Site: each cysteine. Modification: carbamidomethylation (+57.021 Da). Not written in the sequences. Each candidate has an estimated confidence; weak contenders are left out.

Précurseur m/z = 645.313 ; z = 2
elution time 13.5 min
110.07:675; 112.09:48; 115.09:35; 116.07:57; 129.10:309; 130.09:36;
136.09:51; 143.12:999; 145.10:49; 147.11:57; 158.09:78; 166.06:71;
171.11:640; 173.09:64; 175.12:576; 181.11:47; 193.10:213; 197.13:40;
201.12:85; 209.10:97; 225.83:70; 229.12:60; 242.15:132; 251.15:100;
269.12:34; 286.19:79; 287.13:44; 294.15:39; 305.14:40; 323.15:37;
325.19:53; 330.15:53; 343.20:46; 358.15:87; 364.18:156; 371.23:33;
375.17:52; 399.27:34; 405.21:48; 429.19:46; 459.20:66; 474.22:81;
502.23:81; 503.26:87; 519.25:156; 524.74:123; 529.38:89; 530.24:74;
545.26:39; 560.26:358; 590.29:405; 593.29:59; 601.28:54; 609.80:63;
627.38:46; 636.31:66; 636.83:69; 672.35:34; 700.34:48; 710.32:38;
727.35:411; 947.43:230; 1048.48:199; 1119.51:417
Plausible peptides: not identified
Measured neutral mass: 1288.611 Da

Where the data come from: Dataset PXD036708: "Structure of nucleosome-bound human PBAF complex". Sampled organism(s): Homo sapiens. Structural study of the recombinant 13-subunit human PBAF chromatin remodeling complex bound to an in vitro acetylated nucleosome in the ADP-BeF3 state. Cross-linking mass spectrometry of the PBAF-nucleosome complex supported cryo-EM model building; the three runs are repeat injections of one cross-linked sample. Digestion: trypsin. Tandem mass spectra were obtained on Q Exactive by means of HCD fragmentation.